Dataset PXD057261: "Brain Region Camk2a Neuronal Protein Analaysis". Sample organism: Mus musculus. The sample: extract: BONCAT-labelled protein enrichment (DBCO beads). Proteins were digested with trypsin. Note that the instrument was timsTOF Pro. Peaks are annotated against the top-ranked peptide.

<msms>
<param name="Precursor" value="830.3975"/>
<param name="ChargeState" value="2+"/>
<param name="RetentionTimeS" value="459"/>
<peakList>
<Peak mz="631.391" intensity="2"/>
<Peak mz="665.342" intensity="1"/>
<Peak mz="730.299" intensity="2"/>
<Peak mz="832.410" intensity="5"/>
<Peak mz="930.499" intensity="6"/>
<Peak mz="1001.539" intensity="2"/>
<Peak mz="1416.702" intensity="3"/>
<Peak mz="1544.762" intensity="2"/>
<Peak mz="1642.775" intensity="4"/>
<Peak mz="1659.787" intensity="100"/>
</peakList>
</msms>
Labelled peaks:
| m/z | ion |
|---|---|
| 631.39 | y5 |
| 930.50 | y8 |
| 1001.54 | y9 |
| 665.34 | y12^2+ |
| 1416.70 | y13 |
| 1544.76 | y14 |
| 730.30 | b7 |
| 1659.79 | p |
Leading candidate: DQSAEQAPSDLSQRK (fairly high, 90%)
Mods: none | Calculated mass: 1658.7860 Da | Mass error: -3.3 ppm | Explained intensity: 93% | Cleavages seen: 6 of 14 | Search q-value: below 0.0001 | Protein match: Deubiquitinating protein VCPIP1 (Vcpip1, Q8CDG3) | Residues: 1125-1139 | Species: Mus musculus | Observed mass: 1658.780 Da | Stretches of unproven order: A4-Q6, P8-D10, L11-K15